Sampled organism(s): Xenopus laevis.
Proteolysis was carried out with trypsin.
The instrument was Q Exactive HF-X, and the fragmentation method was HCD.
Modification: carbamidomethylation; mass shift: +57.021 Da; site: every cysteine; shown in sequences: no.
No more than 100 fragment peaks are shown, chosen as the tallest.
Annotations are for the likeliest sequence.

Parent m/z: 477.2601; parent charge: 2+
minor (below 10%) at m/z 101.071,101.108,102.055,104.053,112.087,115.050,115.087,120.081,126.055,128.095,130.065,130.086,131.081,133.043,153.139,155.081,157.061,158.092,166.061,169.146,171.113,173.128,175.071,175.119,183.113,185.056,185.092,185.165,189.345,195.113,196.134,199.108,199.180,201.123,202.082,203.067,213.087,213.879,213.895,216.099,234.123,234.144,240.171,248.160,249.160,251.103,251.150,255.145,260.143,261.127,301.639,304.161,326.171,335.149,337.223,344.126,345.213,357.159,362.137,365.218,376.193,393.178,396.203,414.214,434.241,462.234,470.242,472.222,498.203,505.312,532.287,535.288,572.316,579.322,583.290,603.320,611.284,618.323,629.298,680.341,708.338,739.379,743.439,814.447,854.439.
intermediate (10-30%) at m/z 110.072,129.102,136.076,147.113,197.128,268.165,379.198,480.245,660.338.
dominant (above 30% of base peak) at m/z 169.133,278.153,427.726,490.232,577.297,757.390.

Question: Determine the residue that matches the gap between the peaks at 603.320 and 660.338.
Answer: That is a gap of 57.018, so it matches glycine (G) (residue mass 57.021).

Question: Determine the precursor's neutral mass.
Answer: From (m/z − 1.00728) × 2 we get 952.506 Da.

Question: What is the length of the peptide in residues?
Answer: The peptide has 9 residues.

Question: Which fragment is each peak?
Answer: 147.113 is y1; 278.153 is y2; 393.178 is y3; 490.232 is y4; 603.320 is y5; 660.338 is y6; 757.390 is y7; 379.198 is y7^2; 854.439 is y8; 427.726 is y8^2; 197.128 is b2; 129.102 is y1-18; 130.086 is y1-17; 260.143 is y2-18; 261.127 is y2-17; 472.222 is y4-18; 739.379 is y7-18; 169.133 is a2; 155.081 is int(PG); 171.113 is int(GL); 185.092 is int(PD-28); 195.113 is int(PP); 213.087 is int(PD); 268.165 is int(PGL); 326.171 is int(LPD); 344.126 is int(PDM); 365.218 is int(PPGL); 480.245 is int(PGLPD); 577.297 is int(PPGLPD); 611.284 is int(PGLPDM); 101.108 is imm. K; 104.053 is imm. M

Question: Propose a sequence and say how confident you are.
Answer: VPPGLPDMK (confidence 0.99)

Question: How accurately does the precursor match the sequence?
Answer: m/z (calc) = 477.2599; error = +0.5 ppm.